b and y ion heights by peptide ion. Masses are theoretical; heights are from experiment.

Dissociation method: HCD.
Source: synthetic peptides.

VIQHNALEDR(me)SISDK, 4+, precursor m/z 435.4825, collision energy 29
  mass=147.113;height=520 = y1
  mass=213.160;height=160 = b2
  mass=262.140;height=150 = y2
  mass=296.664;height=30 = b5++
  mass=349.172;height=200 = y3
  mass=360.206;height=190 = y6++
  mass=417.719;height=470 = y7++
  mass=421.218;height=30 = y11+++
  mass=466.904;height=650 = y12+++
  mass=482.241;height=420 = y8++
  mass=493.263;height=30 = b13+++
  mass=509.590;height=140 = y13+++
  mass=538.783;height=470 = y9++
  mass=547.285;height=620 = y14+++
  mass=549.288;height=110 = y5
  mass=574.301;height=460 = y10++
  mass=631.323;height=790 = y11++
  mass=663.357;height=90 = b6
  mass=699.852;height=1000 = y12++
  mass=719.405;height=40 = y6
  mass=763.882;height=50 = y13++
  mass=834.432;height=40 = y7
  mass=963.474;height=90 = y8
  mass=1076.558;height=40 = y9
  mass=1147.595;height=50 = y10
  mass=1261.638;height=40 = y11

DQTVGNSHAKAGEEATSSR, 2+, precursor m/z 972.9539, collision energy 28
  mass=751.353;height=200 = y15++
  mass=907.412;height=400 = y9
  mass=915.440;height=1000 = y18++
  mass=1035.506;height=200 = y10
  mass=1106.544;height=200 = y11

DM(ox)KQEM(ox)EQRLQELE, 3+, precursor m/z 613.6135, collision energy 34
  mass=148.060;height=1000 = y1
  mass=261.145;height=260 = y2
  mass=263.070;height=160 = b2
  mass=391.165;height=40 = b3
  mass=398.154;height=10 = b6++
  mass=462.676;height=10 = b7++
  mass=519.223;height=40 = b4
  mass=604.755;height=60 = b9++
  mass=648.266;height=30 = b5
  mass=660.809;height=10 = y10++
  mass=661.297;height=100 = b10++
  mass=725.327;height=170 = b11++
  mass=787.431;height=20 = y6
  mass=788.885;height=20 = y12++
  mass=789.848;height=230 = b12++
  mass=846.390;height=20 = b13++
  mass=915.489;height=10 = y7
  mass=1044.532;height=20 = y8

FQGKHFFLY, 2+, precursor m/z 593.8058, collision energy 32
  mass=182.081;height=1000 = y1
  mass=231.129;height=310 = b4++
  mass=276.134;height=850 = b2
  mass=295.165;height=820 = y2
  mass=333.156;height=120 = b3
  mass=373.193;height=320 = b6++
  mass=446.727;height=750 = b7++
  mass=456.242;height=80 = y7++
  mass=461.251;height=90 = b4
  mass=503.269;height=540 = b8++
  mass=520.272;height=130 = y8++
  mass=598.310;height=160 = b5
  mass=726.361;height=290 = y5
  mass=745.378;height=880 = b6
  mass=892.446;height=980 = b7
  mass=911.477;height=880 = y7
  mass=1005.531;height=210 = b8

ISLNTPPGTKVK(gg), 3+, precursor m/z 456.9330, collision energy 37
  mass=131.081;height=30 = y1++
  mass=201.123;height=580 = b2
  mass=261.156;height=290 = y1
  mass=314.207;height=20 = b3
  mass=360.224;height=270 = y2
  mass=372.224;height=340 = y6++
  mass=420.751;height=520 = y7++
  mass=428.250;height=80 = b4
  mass=488.319;height=220 = y3
  mass=529.298;height=80 = b5
  mass=589.367;height=260 = y4
  mass=646.388;height=310 = y5
  mass=743.441;height=1000 = y6
  mass=840.494;height=540 = y7
  mass=941.541;height=40 = y8

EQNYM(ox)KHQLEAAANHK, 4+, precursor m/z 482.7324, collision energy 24
  mass=147.113;height=125 = y1
  mass=235.130;height=125 = y4++
  mass=270.648;height=375 = y5++
  mass=306.167;height=375 = y6++
  mass=398.215;height=500 = y3
  mass=465.238;height=375 = y12+++
  mass=469.252;height=875 = y4
  mass=519.593;height=250 = y13+++
  mass=540.289;height=500 = y5
  mass=557.607;height=1000 = y14+++
  mass=594.606;height=375 = b15+++
  mass=600.293;height=125 = y15+++
  mass=611.326;height=500 = y6
  mass=659.298;height=250 = b10++
  mass=694.817;height=250 = b11++

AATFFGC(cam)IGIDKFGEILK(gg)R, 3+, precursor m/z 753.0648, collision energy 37
  mass=143.081;height=310 = b2
  mass=175.119;height=310 = y1
  mass=244.129;height=600 = b3
  mass=391.198;height=70 = b4
  mass=417.257;height=150 = y2
  mass=530.341;height=230 = y3
  mass=552.830;height=130 = y8++
  mass=610.343;height=80 = y9++
  mass=643.425;height=360 = y4
  mass=666.885;height=50 = y10++
  mass=695.396;height=260 = y11++
  mass=751.938;height=180 = y12++
  mass=772.468;height=170 = y5
  mass=829.489;height=1000 = y6
  mass=831.953;height=110 = y13++
  mass=860.464;height=430 = y14++
  mass=933.998;height=290 = y15++
  mass=976.557;height=920 = y7
  mass=1007.533;height=90 = y16++
  mass=1038.508;height=30 = b10
  mass=1058.056;height=40 = y17++
  mass=1104.652;height=470 = y8
  mass=1219.679;height=600 = y9
  mass=1332.763;height=150 = y10
  mass=1389.785;height=550 = y11
  mass=1502.869;height=90 = y12
  mass=1719.921;height=30 = y14

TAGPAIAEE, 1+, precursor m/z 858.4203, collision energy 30
  mass=173.092;height=59 = b2
  mass=230.114;height=106 = b3
  mass=277.103;height=82 = y2
  mass=327.166;height=118 = b4
  mass=348.140;height=82 = y3
  mass=398.203;height=1000 = b5
  mass=511.287;height=988 = b6
  mass=582.325;height=365 = b7
  mass=629.314;height=341 = y6
  mass=686.336;height=388 = y7
  mass=711.367;height=177 = b8

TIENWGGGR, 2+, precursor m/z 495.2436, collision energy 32
  mass=175.119;height=30 = y1
  mass=215.139;height=250 = b2
  mass=289.162;height=50 = y3
  mass=344.182;height=20 = b3
  mass=346.183;height=260 = y4
  mass=532.263;height=180 = y5
  mass=646.306;height=300 = y6
  mass=775.348;height=1000 = y7
  mass=888.432;height=20 = y8

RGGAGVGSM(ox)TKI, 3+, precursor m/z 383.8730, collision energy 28
  mass=132.102;height=30 = y1
  mass=260.197;height=40 = y2
  mass=271.151;height=20 = b3
  mass=298.160;height=40 = y5++
  mass=326.670;height=20 = y6++
  mass=342.188;height=60 = b4
  mass=361.245;height=50 = y3
  mass=399.210;height=1000 = b5
  mass=498.278;height=110 = b6
  mass=508.280;height=60 = y4
  mass=509.759;height=10 = b11++
  mass=555.300;height=50 = b7
  mass=595.312;height=40 = y5
  mass=652.333;height=220 = y6

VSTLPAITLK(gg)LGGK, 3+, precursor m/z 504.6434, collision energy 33
  mass=147.113;height=30 = y1
  mass=187.108;height=160 = b2
  mass=204.134;height=80 = y2
  mass=261.156;height=200 = y3
  mass=288.155;height=40 = b3
  mass=308.692;height=10 = y5++
  mass=374.240;height=310 = y4
  mass=401.239;height=60 = b4
  mass=415.758;height=50 = y7++
  mass=472.300;height=30 = y8++
  mass=498.292;height=20 = b5
  mass=556.345;height=1000 = y10++
  mass=569.329;height=80 = b6
  mass=612.887;height=90 = y11++
  mass=616.378;height=390 = y5
  mass=682.413;height=10 = b7
  mass=729.462;height=260 = y6
  mass=830.509;height=540 = y7
  mass=943.594;height=210 = y8
  mass=1014.631;height=130 = y9
  mass=1111.683;height=310 = y10

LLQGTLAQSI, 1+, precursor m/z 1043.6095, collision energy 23
  mass=347.193;height=50 = y3
  mass=355.234;height=60 = b3
  mass=412.255;height=20 = b4
  mass=418.230;height=30 = y4
  mass=513.303;height=210 = b5
  mass=531.314;height=130 = y5
  mass=626.387;height=580 = b6
  mass=632.361;height=70 = y6
  mass=689.383;height=220 = y7
  mass=697.424;height=760 = b7
  mass=817.441;height=390 = y8
  mass=825.483;height=1000 = b8
  mass=912.515;height=660 = b9
  mass=930.525;height=40 = y9